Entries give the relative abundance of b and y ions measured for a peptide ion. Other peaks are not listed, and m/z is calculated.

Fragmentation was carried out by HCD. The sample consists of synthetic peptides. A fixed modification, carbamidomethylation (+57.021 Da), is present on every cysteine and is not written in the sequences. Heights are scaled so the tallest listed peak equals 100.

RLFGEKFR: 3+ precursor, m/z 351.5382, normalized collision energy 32
(636.346,28) "y5";
(603.325,17) "b5";
(579.325,14) "y4";
(474.282,55) "b4";
(450.282,51) "y3";
(417.261,22) "b3";
(322.187,100) "y2";
(270.192,70) "b2";
(175.119,47) "y1"

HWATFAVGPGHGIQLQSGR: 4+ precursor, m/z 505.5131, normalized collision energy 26
(1052.560,1) "y10";
(858.479,12) "y8";
(813.404,4) "b7";
(801.458,3) "y7";
(786.907,1) "b15^2";
(730.365,9) "b14^2";
(714.336,54) "b6";
(688.873,12) "y14^2";
(688.374,7) "y6";
(666.336,4) "b13^2";
(653.355,39) "y13^2";
(643.299,30) "b5";
(603.821,100) "y12^2";
(575.310,38) "y11^2";
(560.315,13) "y5";
(526.783,2) "y10^2";
(498.273,11) "y9^2";
(496.230,11) "b4";
(447.231,14) "y4";
(435.906,1) "y13^3";
(407.206,2) "b7^2";
(395.183,3) "b3";
(383.876,2) "y11^3";
(357.672,13) "b6^2";
(324.146,6) "b2";
(319.172,13) "y3";
(175.119,1) "y1"

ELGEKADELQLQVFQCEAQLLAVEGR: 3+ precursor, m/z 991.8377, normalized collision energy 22
(1747.880,3) "y15";
(1728.880,4) "b15";
(1619.821,10) "y14";
(1600.822,8) "b14";
(1520.753,32) "y13";
(1453.753,16) "b13";
(1373.684,23) "y12";
(1371.686,11) "b24^2";
(1354.685,12) "b12";
(1337.679,2) "y23^2";
(1307.165,31) "b23^2";
(1257.631,30) "b22^2";
(1245.626,39) "y11";
(1226.626,16) "b11";
(1222.112,35) "b21^2";
(1209.110,2) "y21^2";
(1165.570,30) "b20^2";
(1113.542,20) "b10";
(1109.028,17) "b19^2";
(1085.595,20) "y10";
(1051.557,2) "y18^2";
(1044.999,16) "b18^2";
(1009.480,13) "b17^2";
(995.015,4) "y17^2";
(985.484,12) "b9";
(956.552,25) "y9";
(944.959,12) "b16^2";
(930.985,10) "y16^2";
(885.515,23) "y8";
(874.443,11) "y15^2";
(872.400,6) "b8";
(864.944,16) "b15^2";
(810.414,10) "y14^2";
(800.914,15) "b14^2";
(760.880,23) "y13^2";
(757.457,29) "y7";
(743.357,6) "b7";
(727.380,59) "b13^2";
(687.346,15) "y12^2";
(677.846,45) "b12^2";
(644.373,49) "y6";
(628.330,3) "b6";
(623.316,11) "y11^2";
(613.817,15) "b11^2";
(557.275,17) "b10^2";
(531.289,96) "y5";
(460.251,62) "y4";
(443.261,1) "y8^2";
(429.198,3) "b4";
(361.183,100) "y3";
(243.134,2) "b2";
(232.140,37) "y2";
(175.119,3) "y1"

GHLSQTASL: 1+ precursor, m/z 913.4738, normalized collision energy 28
(856.452,5) "y8";
(782.379,58) "b8";
(719.393,14) "y7";
(695.347,87) "b7";
(624.310,65) "b6";
(606.309,35) "y6";
(523.262,52) "b5";
(519.277,8) "y5";
(395.204,34) "b4";
(308.172,100) "b3";
(195.088,65) "b2"

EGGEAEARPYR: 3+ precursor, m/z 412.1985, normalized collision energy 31
(553.273,26) "y10^2";
(524.762,32) "y9^2";
(496.251,19) "y8^2";
(435.235,17) "y3";
(431.730,100) "y7^2";
(396.212,35) "y6^2";
(338.182,2) "y2";
(331.690,55) "y5^2";
(296.172,4) "y4^2";
(244.093,3) "b3";
(218.121,2) "y3^2";
(187.071,20) "b2";
(175.119,10) "y1"

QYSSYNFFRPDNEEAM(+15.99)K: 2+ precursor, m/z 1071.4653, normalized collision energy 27
(1850.801,29) "y15";
(1848.782,29) "b15";
(1777.745,29) "b14";
(1648.703,29) "b13";
(1513.674,29) "y12";
(1405.617,86) "b11";
(1399.631,14) "y11";
(1252.563,29) "y10";
(1193.537,86) "b9";
(1105.494,43) "y9";
(1007.436,29) "y16^2";
(998.413,43) "b16^2";
(949.393,86) "y8";
(925.904,71) "y15^2";
(924.895,29) "b15^2";
(882.388,29) "y14^2";
(737.313,100) "y6";
(494.228,43) "y4";
(379.161,29) "b3";
(365.185,100) "y3";
(294.148,100) "y2";
(292.129,57) "b2";
(147.113,29) "y1"

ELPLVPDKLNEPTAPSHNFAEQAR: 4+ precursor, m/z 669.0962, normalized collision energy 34
(1668.772,1) "y15";
(1425.687,15) "y13";
(1328.634,4) "y12";
(1227.587,7) "y11";
(1156.549,57) "y10";
(1150.582,4) "b21^2";
(1111.053,2) "y20^2";
(1061.519,32) "y19^2";
(1059.497,13) "y9";
(1012.993,8) "y18^2";
(972.465,13) "y8";
(955.479,10) "y17^2";
(891.432,18) "y16^2";
(835.406,80) "y7";
(834.890,21) "y15^2";
(811.084,5) "y22^3";
(778.733,1) "y21^3";
(777.868,9) "y14^2";
(767.390,2) "b21^3";
(741.038,27) "y20^3";
(721.363,46) "y6";
(713.347,100) "y13^2";
(708.015,99) "y19^3";
(675.664,5) "y18^3";
(664.821,13) "y12^2";
(637.322,16) "y17^3";
(614.297,34) "y11^2";
(578.778,84) "y10^2";
(574.294,36) "y5";
(552.339,2) "b5";
(530.252,9) "y9^2";
(503.257,13) "y4";
(486.736,36) "y8^2";
(475.901,10) "y13^3";
(453.271,4) "b4";
(374.215,16) "y3";
(340.187,7) "b3";
(252.132,13) "y4^2";
(246.156,4) "y2";
(243.134,23) "b2";
(175.119,15) "y1"

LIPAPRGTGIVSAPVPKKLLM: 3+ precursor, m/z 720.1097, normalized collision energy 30
(1429.853,2) "b15";
(1233.731,11) "b13";
(1182.728,1) "y11";
(1162.694,3) "b12";
(1083.659,9) "y10";
(1075.662,5) "b11";
(1005.135,1) "b20^2";
(996.627,4) "y9";
(976.594,7) "b10";
(966.577,100) "y19^2";
(948.593,5) "b19^2";
(925.590,41) "y8";
(918.050,2) "y18^2";
(892.051,27) "b18^2";
(882.532,4) "y17^2";
(863.510,2) "b9";
(828.538,3) "y7";
(729.469,51) "y6";
(591.868,3) "y11^2";
(542.333,7) "y10^2";
(498.817,9) "y9^2";
(463.299,27) "y8^2";
(365.238,11) "y6^2";
(263.142,7) "y2";
(227.175,33) "b2";
(150.058,5) "y1"

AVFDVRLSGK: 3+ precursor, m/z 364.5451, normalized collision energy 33
(921.515,15) "y8";
(774.447,100) "y7";
(659.420,89) "y6";
(560.352,26) "y5";
(461.261,48) "y8^2";
(404.250,12) "y4";
(387.727,19) "y7^2";
(330.214,89) "y6^2";
(291.166,16) "y3";
(204.134,32) "y2";
(171.113,27) "b2";
(147.113,52) "y1"